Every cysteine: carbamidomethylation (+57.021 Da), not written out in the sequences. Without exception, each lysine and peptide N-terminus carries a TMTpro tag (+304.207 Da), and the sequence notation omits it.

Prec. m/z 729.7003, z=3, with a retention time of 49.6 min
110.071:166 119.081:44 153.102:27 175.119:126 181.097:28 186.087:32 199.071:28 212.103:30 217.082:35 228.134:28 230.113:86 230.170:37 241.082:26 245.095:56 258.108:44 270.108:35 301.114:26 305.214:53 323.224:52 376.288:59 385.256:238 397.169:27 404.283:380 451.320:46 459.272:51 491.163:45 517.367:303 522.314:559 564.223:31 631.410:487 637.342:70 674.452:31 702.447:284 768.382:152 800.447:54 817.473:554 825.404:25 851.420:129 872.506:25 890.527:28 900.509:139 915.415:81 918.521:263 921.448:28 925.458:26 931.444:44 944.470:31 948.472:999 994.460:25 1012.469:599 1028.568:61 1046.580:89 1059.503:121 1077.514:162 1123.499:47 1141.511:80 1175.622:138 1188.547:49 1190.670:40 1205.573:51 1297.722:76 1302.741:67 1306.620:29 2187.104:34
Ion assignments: {"948.472": "y8-CH4SO", "1012.469": "y8", "522.314": "y4", "817.473": "b5", "631.410": "b3", "404.283": "b1", "517.367": "b2", "702.447": "b4", "918.521": "b6", "385.256": "y3", "110.071": "immonium H", "1077.514": "y9-CH4SO", "768.382": "y6", "900.509": "b6-H2O", "1175.622": "b8", "851.420": "y7-CH4SO", "175.119": "y1", "1046.580": "b7", "230.113": "int. TQ", "915.415": "y7", "1141.511": "y9", "637.342": "y5", "1028.568": "b7-H2O", "376.288": "a1", "245.095": "int. PM(+15.99)", "800.447": "b5-NH3", "305.214": "whole tag", "1205.573": "y10-CH4SO", "1123.499": "y9-H2O", "491.163": "int. PM(+15.99)MD", "258.108": "int. QE", "217.082": "int. DT", "186.087": "int. NA", "674.452": "a4", "212.103": "int. TQ-H2O", "1306.620": "y11-CH4SO", "228.134": "int. LN", "199.071": "int. DT-H2O", "890.527": "a6", "301.114": "int. NAD", "994.460": "y8-H2O"}
Best candidate: VLNADTQEPM(+15.99)MDHPLR (prob. 0.95)
Modifications: oxidation on M10
Chemical formula: C86[13C]7H152N24[15N]2O30S2
Monoisotopic mass: 2186.0785 Da
Error: +0.3 ppm
Intensity explained: 88%
Backbone bonds with an ion: 14 of 15
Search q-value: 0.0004
Precursor neutral mass: 2186.079 Da
Order not shown by the fragments: P14-L15

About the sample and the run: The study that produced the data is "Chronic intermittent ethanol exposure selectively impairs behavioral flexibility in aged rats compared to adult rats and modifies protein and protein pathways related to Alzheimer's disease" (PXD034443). Sampled organism(s): Rattus norvegicus. Sample details: material: hippocampus; time: young adult (8 weeks old at start); tmt mix: ethanol gavage and water gavage rats; fraction: 18. The peptides result from digestion with trypsin. Measurements were performed with Q Exactive HF as the instrument.